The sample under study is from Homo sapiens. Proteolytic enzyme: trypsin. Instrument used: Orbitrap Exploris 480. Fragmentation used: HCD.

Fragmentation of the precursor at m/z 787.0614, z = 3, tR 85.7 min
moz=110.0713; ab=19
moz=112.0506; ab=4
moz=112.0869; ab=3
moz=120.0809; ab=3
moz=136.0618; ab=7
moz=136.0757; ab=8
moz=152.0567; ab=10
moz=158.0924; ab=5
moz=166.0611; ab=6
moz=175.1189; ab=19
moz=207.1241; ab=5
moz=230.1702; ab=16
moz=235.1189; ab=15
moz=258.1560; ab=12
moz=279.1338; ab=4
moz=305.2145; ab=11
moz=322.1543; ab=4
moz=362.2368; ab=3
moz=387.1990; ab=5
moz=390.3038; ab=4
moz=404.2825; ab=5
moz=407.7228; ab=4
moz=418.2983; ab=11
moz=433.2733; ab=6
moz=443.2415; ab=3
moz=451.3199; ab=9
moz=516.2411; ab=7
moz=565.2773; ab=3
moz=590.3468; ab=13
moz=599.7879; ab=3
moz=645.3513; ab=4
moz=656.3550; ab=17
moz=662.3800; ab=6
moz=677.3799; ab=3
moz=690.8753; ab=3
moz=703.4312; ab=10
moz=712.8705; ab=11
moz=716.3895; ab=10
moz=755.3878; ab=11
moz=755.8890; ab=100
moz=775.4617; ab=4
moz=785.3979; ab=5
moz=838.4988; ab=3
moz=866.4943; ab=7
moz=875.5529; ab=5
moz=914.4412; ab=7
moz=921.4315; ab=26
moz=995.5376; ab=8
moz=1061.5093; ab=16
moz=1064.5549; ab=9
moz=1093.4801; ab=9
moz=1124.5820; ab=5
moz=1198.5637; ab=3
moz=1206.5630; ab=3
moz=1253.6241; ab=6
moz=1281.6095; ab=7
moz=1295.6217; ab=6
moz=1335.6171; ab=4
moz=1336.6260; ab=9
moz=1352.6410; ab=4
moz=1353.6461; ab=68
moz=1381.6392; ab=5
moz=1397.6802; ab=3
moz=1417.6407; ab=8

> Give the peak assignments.
175.1189 (y1) | 656.3550 (y6) | 785.3979 (y7) | 914.4412 (y8) | 1061.5093 (y9) | 1198.5637 (y10) | 599.7879 (y10++) | 1295.6217 (y11) | 921.4315 (y17++) | 404.2825 (b1) | 662.3800 (b4) | 775.4617 (b5) | 1064.5549 (b8) | 158.0924 (y1-NH3) | 645.3513 (b4-NH3) | 110.0713 (imm H) | 112.0869 (imm R-NH3) | 120.0809 (imm F) | 305.2145 (tag ion)

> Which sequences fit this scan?
[TMTpro]-VNSGLSSDPHFEEPGPMVR
Match probability: 99%
Likely also present: [TMTpro]-LGDLYEEEM[Oxidation]R, charge 2, m/z 787.89; its peaks: 322.1543 (y2) | 590.3468 (b3) | 703.4312 (b4) | 866.4943 (b5) | 995.5376 (b6) | 1124.5820 (b7) | 1253.6241 (b8)